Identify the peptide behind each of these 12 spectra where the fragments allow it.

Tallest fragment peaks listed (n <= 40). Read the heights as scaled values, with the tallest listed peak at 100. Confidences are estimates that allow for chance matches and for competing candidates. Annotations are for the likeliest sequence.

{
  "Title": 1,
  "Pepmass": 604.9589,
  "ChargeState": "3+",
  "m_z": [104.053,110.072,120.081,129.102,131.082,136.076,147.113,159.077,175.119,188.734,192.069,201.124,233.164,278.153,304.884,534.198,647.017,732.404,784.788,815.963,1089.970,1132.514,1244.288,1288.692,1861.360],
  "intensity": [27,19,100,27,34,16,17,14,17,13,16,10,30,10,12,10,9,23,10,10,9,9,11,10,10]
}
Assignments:
y1 +K: 147.113
y2 +M: 278.153
y7: 732.404
b2 +SA: 159.077
y1-H2O: 129.102
a2: 131.082
internal VT: 201.124
imm. M: 104.053
imm. F: 120.081
Peptide matches:
1. SAMSGDGQVTFGQAVVMK: about even, 60%

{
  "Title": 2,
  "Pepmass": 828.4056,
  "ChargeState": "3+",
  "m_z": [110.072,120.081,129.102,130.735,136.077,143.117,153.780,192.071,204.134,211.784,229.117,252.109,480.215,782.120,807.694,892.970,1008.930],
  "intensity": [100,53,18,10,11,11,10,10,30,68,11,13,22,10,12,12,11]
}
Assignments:
y2 +GK: 204.134
b2 +HN: 252.109
b4 +DL: 480.215
y1-H2O: 129.102
internal DL: 229.117
imm. H: 110.072
imm. F: 120.081
Peptide matches:
1. HNDLPIEGVQFHPESIMTSFGK: about even, 60%

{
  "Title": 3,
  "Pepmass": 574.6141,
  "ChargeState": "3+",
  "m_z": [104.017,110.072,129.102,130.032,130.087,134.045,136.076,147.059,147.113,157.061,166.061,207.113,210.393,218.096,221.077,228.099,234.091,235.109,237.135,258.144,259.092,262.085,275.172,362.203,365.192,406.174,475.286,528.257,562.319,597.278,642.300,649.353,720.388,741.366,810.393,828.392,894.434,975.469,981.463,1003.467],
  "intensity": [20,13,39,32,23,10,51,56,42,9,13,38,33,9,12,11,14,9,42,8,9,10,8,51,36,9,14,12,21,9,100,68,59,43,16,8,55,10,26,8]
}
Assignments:
y1 +K: 147.113
y2 +Q: 275.172
y3 +S: 362.203
y4 +I: 475.286
y5 +S: 562.319
y6 +S: 649.353
y7 +A: 720.388
y8 +C[+71.0371]: 894.434
y9 +S: 981.463
b2 +VH: 237.135
b3 +Q: 365.192
b4 +Y: 528.257
b5 +N: 642.300
b6 +V: 741.366
b7 +S: 828.392
y1-H2O: 129.102
y1-NH3: 130.087
y2-NH3: 258.144
b7-H2O: 810.393
internal SC[+71.0371]-CO: 234.091
internal SC[+71.0371]: 262.085
internal QYN: 406.174
imm. H: 110.072
imm. Y: 136.076
Peptide matches:
1. VHQYNVSC[+71.0371]ASSISQK: highly likely, 90%
Protein: Probable N-acetyl-LL-diaminopimelate aminotransferase (dapX, P16524)

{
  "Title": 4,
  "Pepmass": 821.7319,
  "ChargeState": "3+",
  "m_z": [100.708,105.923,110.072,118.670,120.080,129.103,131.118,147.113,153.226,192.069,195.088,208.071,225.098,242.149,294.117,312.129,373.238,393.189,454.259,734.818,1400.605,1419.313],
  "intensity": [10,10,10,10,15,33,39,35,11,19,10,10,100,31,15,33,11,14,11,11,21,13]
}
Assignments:
y1 +K: 147.113
y12²⁺: 734.818
b2 +SH: 225.098
b3 +S: 312.129
y1-H2O: 129.103
b3-H2O: 294.117
b4-H2O: 393.189
internal IQ: 242.149
imm. H: 110.072
imm. F: 120.080
Peptide matches:
1. SHSVITAVSIQAENHSETFYDK: about even, 60%

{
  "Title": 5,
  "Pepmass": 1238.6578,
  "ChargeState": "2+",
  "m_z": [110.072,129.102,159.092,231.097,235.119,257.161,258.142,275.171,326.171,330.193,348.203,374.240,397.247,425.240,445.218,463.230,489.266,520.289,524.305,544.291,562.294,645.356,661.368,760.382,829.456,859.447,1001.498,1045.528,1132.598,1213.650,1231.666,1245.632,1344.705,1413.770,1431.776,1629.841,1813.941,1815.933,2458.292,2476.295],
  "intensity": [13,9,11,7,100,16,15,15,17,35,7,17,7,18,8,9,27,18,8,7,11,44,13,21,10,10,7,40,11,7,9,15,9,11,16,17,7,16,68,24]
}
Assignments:
y2 +QK: 275.171
y3 +V: 374.240
y4 +D: 489.266
y6 +GV: 645.356
y7 +D: 760.382
y8 +V: 859.447
y9 +W: 1045.528
y11 +TV: 1245.632
y12 +V: 1344.705
y15 +GDI: 1629.841
y17 +SV: 1815.933
b2 +HP: 235.119
b3 +L: 348.203
b4 +D: 463.230
b5 +V: 562.294
b6 +V: 661.368
b11: 1132.598
b12 +V: 1231.666
b14 +TV: 1431.776
y1-H2O: 129.102
y2-H2O: 257.161
y2-NH3: 258.142
b3-H2O: 330.193
b4-H2O: 445.218
b5-H2O: 544.291
b8-H2O: 829.456
b10-H2O: 1001.498
b12-H2O: 1213.650
b14-H2O: 1413.770
b17-H2O: 1813.941
parent: 2476.295
internal PLD: 326.171
internal PLDV: 425.240
internal PLDVV: 524.305
imm. H: 110.072
imm. W: 159.092
Peptide matches:
1. HPLDVVSVGDIVTVWVDGVDVQK: almost certain, 99%
Protein: Uncharacterized protein YdcI (ydcI, O31489)

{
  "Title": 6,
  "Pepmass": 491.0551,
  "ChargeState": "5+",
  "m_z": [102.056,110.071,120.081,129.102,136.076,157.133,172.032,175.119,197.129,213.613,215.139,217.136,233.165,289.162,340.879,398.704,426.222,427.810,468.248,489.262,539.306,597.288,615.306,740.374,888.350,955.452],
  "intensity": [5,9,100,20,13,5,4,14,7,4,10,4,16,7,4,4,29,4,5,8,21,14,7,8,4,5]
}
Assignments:
y1 +R: 175.119
y2 +N: 289.162
y3 +H: 426.222
y3²⁺: 213.613
y4 +L: 539.306
y11²⁺: 740.374
b4-H2O: 468.248
b5-H2O: 597.288
a1: 102.056
a2: 215.139
imm. H: 110.071
imm. F: 120.081
Peptide matches:
1. ELKDEPFIFFREDFVLHNR: highly likely, 90%
Protein: Uncharacterized HTH-type transcriptional regulator YwbI (ywbI, P39592)

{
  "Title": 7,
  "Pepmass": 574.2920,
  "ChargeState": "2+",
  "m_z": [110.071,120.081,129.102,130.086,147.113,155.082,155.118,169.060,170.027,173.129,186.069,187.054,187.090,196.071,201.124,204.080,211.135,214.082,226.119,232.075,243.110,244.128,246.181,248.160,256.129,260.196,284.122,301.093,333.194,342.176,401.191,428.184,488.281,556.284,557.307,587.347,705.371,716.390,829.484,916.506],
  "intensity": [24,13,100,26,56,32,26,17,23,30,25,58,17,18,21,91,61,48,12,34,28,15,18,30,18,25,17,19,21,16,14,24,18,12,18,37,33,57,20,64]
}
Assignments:
y1 +K: 147.113
y2 +V: 246.181
y4 +NQ: 488.281
y5 +V: 587.347
y6 +E: 716.390
y7 +I: 829.484
y8 +S: 916.506
b2 +GC[+71.0371]: 232.075
y1-H2O: 129.102
y1-NH3: 130.086
b3-H2O: 301.093
a2: 204.080
internal VNQ: 342.176
Peptide matches:
1. GC[+71.0371]SIEVNQVK: highly likely, 90%
Protein: HTH-type transcriptional regulator LrpA (lrpA, P96652)

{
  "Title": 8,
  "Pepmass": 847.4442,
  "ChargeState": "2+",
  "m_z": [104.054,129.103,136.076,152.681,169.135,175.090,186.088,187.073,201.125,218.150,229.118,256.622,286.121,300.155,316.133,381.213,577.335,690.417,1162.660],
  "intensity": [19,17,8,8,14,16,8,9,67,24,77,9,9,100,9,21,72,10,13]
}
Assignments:
y2 +AK: 218.150
y3 +Y: 381.213
y5 +PV: 577.335
y6 +L: 690.417
b2 +DI: 229.118
b3 +A: 300.155
y1-H2O: 129.103
a2: 201.125
imm. M: 104.054
imm. Y: 136.076
Peptide matches:
1. DIAMTTNGSLLPVYAK: highly likely, 90%
Protein: GTP 3',8-cyclase (moaA, P39757)

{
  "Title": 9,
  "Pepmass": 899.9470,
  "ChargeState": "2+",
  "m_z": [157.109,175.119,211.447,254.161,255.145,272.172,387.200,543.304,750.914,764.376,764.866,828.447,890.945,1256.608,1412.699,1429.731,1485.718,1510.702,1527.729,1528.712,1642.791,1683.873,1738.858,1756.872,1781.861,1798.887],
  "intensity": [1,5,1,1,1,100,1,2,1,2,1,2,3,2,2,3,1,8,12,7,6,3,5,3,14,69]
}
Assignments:
y1 +R: 175.119
y2 +P: 272.172
y3 +D: 387.200
y4 +R: 543.304
y13: 1683.873
b10: 1256.608
b11 +R: 1412.699
b12 +D: 1527.729
b12²⁺: 764.376
y1-H2O: 157.109
y2-H2O: 254.161
y2-NH3: 255.145
b12-NH3: 1510.702
parent-H2O²⁺: 890.945
parent: 1798.887
Peptide matches:
1. DIC[+71.0371]EQLTRPERDPR: highly likely, 90%
Protein: Uncharacterized protein YdcI (ydcI, O31489)

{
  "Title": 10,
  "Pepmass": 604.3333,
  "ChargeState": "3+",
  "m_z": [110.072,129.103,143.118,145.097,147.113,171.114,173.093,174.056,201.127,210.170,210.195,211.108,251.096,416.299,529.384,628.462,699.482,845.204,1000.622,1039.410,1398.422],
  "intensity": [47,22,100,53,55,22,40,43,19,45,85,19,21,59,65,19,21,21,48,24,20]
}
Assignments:
y1 +K: 147.113
y3 +IR: 416.299
y4 +I: 529.384
y6 +AV: 699.482
y9 +TEA: 1000.622
y1-H2O: 129.103
b2-NH3: 211.108
imm. H: 110.072
Peptide matches:
1. LNM(+15.99)AEHVTEAAVIIRK: highly likely, 90%
Protein: Surfactin synthase subunit 2 (srfAB, Q04747)

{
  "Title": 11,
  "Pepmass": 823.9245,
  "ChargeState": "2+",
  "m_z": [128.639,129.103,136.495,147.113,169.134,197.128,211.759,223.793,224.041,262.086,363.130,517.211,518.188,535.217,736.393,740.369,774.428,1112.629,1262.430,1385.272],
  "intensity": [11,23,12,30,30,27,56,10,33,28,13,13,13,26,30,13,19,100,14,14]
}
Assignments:
y1 +K: 147.113
y8: 774.428
y11 +PIQ: 1112.629
b5: 535.217
y1-H2O: 129.103
b5-H2O: 517.211
b5-NH3: 518.188
internal M(+15.99)NT: 363.130
Peptide matches:
1. TAM(+15.99)NTPIQGSAADIIK: about even, 60%

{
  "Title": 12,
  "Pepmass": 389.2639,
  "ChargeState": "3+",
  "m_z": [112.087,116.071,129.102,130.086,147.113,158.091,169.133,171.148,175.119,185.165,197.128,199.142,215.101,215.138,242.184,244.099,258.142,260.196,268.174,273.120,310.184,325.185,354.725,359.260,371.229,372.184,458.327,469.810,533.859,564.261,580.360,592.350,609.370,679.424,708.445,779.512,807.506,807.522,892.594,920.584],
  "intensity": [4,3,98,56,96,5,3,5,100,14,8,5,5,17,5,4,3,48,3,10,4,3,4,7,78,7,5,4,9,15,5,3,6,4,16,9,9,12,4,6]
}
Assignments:
y1 +K: 147.113
y2 +L: 260.196
y3 +V: 359.260
y4 +V: 458.327
y8²⁺: 469.810
y9²⁺ +K: 533.859
b6: 708.445
b6²⁺: 354.725
b7 +V: 807.522
y1-H2O: 129.102
y1-NH3: 130.086
y2-H2O: 242.184
internal PVQ: 325.185
imm. R-NH3: 112.087
Peptide matches:
1. VKRPVQVVLK: almost certain, 99%
Protein: Surfactin synthase subunit 3 (srfAC, Q08787)

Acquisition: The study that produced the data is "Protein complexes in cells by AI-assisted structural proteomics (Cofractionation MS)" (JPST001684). Sample species: Bacillus subtilis subsp. subtilis str. 168. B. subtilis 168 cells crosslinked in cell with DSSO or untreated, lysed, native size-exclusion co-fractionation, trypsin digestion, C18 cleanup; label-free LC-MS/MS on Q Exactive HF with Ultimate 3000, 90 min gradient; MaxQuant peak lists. Proteolysis: trypsin.